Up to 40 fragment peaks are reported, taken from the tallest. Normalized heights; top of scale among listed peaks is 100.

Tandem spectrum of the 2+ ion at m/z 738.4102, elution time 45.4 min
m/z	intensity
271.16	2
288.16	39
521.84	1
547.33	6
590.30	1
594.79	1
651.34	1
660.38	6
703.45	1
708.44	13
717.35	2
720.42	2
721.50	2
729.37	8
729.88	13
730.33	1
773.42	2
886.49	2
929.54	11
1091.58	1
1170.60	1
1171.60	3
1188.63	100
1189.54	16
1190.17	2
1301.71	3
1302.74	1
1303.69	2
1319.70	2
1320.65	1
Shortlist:
* (+304.21)-ERLPEGSDLR 99%
Mods: a TMTpro tag on the N-terminus; Calculated mass: 1474.8064 Da; Error: -0.4 ppm; Protein: Methyltransferase (KY5_6657, A0A291QJQ8); Position in protein: 81-90; Observed mass: 1474.806 Da
Marked peaks: 288.16: y2 | 547.33: y5 | 773.42: y7 | 886.49: y8 | 703.45: b3 | 929.54: b5 | 1188.63: b8 | 1301.71: b9 | 271.16: y2-NH3 | 1170.60: b8-H2O | 1171.60: b8-NH3 | 729.37: precursor-H2O²⁺ | 1189.54: b8 iso1 | 1302.74: b9 iso1

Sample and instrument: Sampled organism(s): Streptomyces formicae. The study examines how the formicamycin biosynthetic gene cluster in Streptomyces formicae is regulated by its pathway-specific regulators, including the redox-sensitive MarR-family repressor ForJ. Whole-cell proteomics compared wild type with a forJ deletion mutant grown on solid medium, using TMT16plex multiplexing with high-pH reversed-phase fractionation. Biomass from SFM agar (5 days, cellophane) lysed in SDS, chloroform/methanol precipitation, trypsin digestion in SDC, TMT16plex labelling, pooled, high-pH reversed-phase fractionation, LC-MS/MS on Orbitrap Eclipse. Experimental condition: material: whole-cell biomass; medium: SFM agar; time: 5 days growth. Protein cleavage by trypsin. MS2 spectra: CID, acquired on Orbitrap Eclipse. Fragment masses are of low resolution, good to about 0.5 m/z.